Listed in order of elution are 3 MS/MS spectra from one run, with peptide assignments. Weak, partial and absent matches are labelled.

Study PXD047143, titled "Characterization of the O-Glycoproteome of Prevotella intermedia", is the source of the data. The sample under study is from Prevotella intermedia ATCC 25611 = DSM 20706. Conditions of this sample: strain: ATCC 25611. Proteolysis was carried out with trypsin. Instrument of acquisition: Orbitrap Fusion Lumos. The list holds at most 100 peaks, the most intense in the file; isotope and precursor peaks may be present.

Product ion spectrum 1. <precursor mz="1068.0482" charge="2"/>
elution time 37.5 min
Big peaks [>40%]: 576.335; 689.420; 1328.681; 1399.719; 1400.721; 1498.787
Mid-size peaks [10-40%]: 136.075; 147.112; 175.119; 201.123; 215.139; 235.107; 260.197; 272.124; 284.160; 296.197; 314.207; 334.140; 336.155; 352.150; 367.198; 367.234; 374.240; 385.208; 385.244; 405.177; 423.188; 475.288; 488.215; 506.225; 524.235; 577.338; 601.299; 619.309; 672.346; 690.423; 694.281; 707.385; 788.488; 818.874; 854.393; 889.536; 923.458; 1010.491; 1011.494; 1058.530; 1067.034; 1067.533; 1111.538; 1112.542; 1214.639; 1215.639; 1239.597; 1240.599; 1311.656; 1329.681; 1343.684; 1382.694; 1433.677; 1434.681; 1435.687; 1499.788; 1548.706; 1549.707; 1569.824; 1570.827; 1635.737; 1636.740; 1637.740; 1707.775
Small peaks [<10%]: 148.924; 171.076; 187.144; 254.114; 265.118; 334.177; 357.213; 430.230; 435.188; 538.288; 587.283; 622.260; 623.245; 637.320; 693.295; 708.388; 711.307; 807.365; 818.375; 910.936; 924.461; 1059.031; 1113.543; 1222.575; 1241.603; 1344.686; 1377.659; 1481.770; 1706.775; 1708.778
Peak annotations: 147.11 = y1 +K; 260.20 = y2 +L; 374.24 = y3 +N; 475.29 = y4 +T; 576.34 = y5 +T; 689.42 = y6 +I; 788.49 = y7 +V; 889.54 = y8 +T; 1214.64 = y12; 1328.68 = y13 +N; 1399.72 = y14 +A; 1498.79 = y15 +V; 1569.82 = y16 +A; 215.14 = b2 +LT; 637.32 = b6; 357.21 = y3-NH3; 1311.66 = y13-NH3; 1382.69 = y14-NH3; 1481.77 = y15-NH3; 284.16 = b3-H2O; 385.21 = b4-H2O; 619.31 = b6-H2O; 187.14 = a2; 201.12 = internal-TV; 235.11 = internal-YA; 265.12 = internal-TY; 296.20 = internal-TVI-H2O; 314.21 = internal-TVI; 334.14 = internal-STY-H2O; 334.18 = internal-YAV; 336.16 = internal-TYA; 352.15 = internal-STY; 423.19 = internal-STYA; 430.23 = internal-ITTN; 136.08 = imm(Y); 577.34 = y5 M+1; 690.42 = y6 M+1; 1215.64 = y12 M+1; 1329.68 = y13 M+1; 1400.72 = y14 M+1; 1499.79 = y15 M+1; 1570.83 = y16 M+1
Best match: LTSTYAVANN[Ammonia-loss]GGNTVITTNLK - 35%; LTSTYAVANNGGN[Ammonia-loss]TVITTNLK - 35%; LTSTYAVAN[Ammonia-loss]NGGNTVITTNLK - 5%
The peaks do not settle the modification site.

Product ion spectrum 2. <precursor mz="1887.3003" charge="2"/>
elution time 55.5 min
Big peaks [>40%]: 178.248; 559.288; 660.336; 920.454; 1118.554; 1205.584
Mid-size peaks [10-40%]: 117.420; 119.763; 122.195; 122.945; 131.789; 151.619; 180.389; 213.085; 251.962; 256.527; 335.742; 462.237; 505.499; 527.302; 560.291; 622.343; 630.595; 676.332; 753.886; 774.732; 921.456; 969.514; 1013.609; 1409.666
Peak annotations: 462.24 = y3 +WEK; 559.29 = y4 +P; 660.34 = y5 +T; 920.45 = y7 +PY; 1118.55 = y9 +PT; 1205.58 = y10 +S; 1409.67 = y12 +GF; 560.29 = y4 M+1; 921.46 = y7 M+1
Best match: IDNQGM[Oxidation]EYWDLMDGGEYTNNGFSPTPYTPWEK at M+2 - 25%; IDNQGMEYWDLM[Oxidation]DGGEYTNNGFSPTPYTPWEK at M+2 - 20%; IDNQGMEYW[Oxidation]DLMDGGEYTNNGFSPTPYTPWEK at M+2 - 10%
The peaks do not settle the modification site.

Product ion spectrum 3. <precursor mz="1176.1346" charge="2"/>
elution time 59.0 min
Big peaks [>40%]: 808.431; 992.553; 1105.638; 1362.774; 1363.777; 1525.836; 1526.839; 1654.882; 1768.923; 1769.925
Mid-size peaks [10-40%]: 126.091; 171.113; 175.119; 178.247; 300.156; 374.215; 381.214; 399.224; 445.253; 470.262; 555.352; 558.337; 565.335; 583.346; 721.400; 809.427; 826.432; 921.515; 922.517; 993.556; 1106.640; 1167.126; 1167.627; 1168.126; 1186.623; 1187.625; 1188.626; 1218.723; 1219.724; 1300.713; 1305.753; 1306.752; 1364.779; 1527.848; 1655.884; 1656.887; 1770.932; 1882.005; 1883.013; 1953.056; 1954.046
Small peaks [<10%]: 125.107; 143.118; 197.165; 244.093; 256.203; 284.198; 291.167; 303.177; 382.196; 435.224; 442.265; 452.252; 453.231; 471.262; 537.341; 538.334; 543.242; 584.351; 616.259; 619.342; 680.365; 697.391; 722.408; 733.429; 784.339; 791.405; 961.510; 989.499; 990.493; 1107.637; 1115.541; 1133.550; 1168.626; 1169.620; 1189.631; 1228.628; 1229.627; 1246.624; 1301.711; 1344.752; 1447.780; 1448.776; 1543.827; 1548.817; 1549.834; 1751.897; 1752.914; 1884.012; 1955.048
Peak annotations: 175.12 = y1 +R; 303.18 = y2 +Q; 374.22 = y3 +A; 445.25 = y4 +A; 558.34 = y5 +I; 721.40 = y6 +Y; 808.43 = y7 +S; 921.52 = y8 +L; 992.55 = y9 +A; 1105.64 = y10 +L; 1218.72 = y11 +I; 1305.75 = y12 +S; 1362.77 = y13 +G; 1525.84 = y14 +Y; 1654.88 = y15 +E; 1768.92 = y16 +N; 1882.01 = y17 +I; 1953.06 = y18 +A; 171.11 = b1 +[Acetyl]-K; 284.20 = b2 +L; 399.22 = b3 +D; 470.26 = b4 +A; 583.35 = b5 +I; 697.39 = b6 +N; 826.43 = b7 +E; 989.50 = b8 +Y; 1133.55 = b10 +GS; 1246.62 = b11 +I; 680.37 = b12++ +L; 1543.83 = b14 +AL; 791.41 = y7-NH3; 1751.90 = y16-NH3; 381.21 = b3-H2O; 382.20 = b3-NH3; 452.25 = b4-H2O; 453.23 = b4-NH3; 565.34 = b5-H2O; 1115.54 = b10-H2O; 1228.63 = b11-H2O; 143.12 = a1; 256.20 = a2; 442.27 = a4; 555.35 = a5; 1167.13 = parent-H2O++; 1167.63 = parent-NH3++; 244.09 = internal-NE; 300.16 = internal-LDA; 435.22 = internal-ALSY; 471.26 = b4 M+1; 584.35 = b5 M+1; 722.41 = y6 M+1; 922.52 = y8 M+1; 993.56 = y9 M+1; 1106.64 = y10 M+1; 1107.64 = y10 M+2; 1168.13 = parent-NH3++ M+1; 1168.63 = parent-NH3++ M+2; 1219.72 = y11 M+1; 1229.63 = b11-H2O M+1; 1306.75 = y12 M+1; 1363.78 = y13 M+1; 1364.78 = y13 M+2; 1526.84 = y14 M+1; 1527.85 = y14 M+2; 1655.88 = y15 M+1; 1656.89 = y15 M+2; 1752.91 = y16-NH3 M+1; 1769.93 = y16 M+1; 1770.93 = y16 M+2; 1883.01 = y17 M+1; 1884.01 = y17 M+2; 1954.05 = y18 M+1; 1955.05 = y18 M+2
Best match: [Acetyl]-KLDAINEYGSILALSYIAAQR - 90%